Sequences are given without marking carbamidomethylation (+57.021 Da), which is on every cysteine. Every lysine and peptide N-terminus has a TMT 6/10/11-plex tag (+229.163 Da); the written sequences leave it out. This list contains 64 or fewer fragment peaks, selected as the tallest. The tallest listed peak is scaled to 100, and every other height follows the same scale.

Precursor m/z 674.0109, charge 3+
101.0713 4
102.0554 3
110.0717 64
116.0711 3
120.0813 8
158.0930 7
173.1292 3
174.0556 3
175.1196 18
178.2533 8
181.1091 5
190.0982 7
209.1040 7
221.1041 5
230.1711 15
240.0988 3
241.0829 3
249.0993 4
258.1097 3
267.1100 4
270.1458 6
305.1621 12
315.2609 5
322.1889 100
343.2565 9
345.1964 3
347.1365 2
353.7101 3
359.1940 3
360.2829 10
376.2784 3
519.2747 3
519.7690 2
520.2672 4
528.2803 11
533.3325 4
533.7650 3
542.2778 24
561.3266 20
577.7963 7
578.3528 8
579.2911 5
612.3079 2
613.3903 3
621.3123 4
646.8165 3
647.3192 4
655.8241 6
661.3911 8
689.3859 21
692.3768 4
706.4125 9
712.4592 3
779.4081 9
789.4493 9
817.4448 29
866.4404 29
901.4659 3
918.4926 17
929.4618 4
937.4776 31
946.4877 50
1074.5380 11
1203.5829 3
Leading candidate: LW[Dioxidation]QQEHASSLAADFR
Certainty: 90%
Next best: nothing close
Modified residues: dioxidation on W2 | Chemical formula: C86[13C]4H135N24[15N]O28 | Calculated mass: 2019.0013 Da | Precursor error: +4.7 ppm | Matched intensity: 84% | Bonds covered: 12 of 14 | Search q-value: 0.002 | Neutral mass: 2019.011 Da
Peak identities:
imm. Q 101.0713
imm. E 102.0554
imm. H 110.0717
imm. F 120.0813
y1-NH3 158.0930
y1 175.1196
HA-CO internal 181.1091
HA internal 209.1040
tag ion 230.1711
QE-H2O internal 240.0988
EH-H2O internal 249.0993
QE internal 258.1097
EH internal 267.1100
y2-NH3 305.1621
a1 315.2609
y2 322.1889
b1 343.2565
W[Dioxidation]Q internal 347.1365
ASSL internal 359.1940
a2 533.3325
b6-NH3^2+ 533.7650
b6^2+ 542.2778
b2 561.3266
b7^2+ 577.7963
y5 579.2911
b8-H2O^2+ 612.3079
b8^2+ 621.3123
b9-H2O^2+ 655.8241
a3 661.3911
b3 689.3859
y6 692.3768
y7 779.4081
a4 789.4493
b4 817.4448
y8 866.4404
a5 918.4926
b5-NH3 929.4618
y9 937.4776
b5 946.4877
y10 1074.5380
y11 1203.5829

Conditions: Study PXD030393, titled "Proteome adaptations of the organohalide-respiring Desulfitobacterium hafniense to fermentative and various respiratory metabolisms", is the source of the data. The specimen is from Desulfitobacterium hafniense DCB-2. Conditions of this sample: strain: DCB-2; material: cells; extract: OFF-Gel peptide fraction; fraction: 05. Proteolysis: trypsin. The mass spectrometer used was Orbitrap Fusion Lumos, with HCD as the fragmentation method.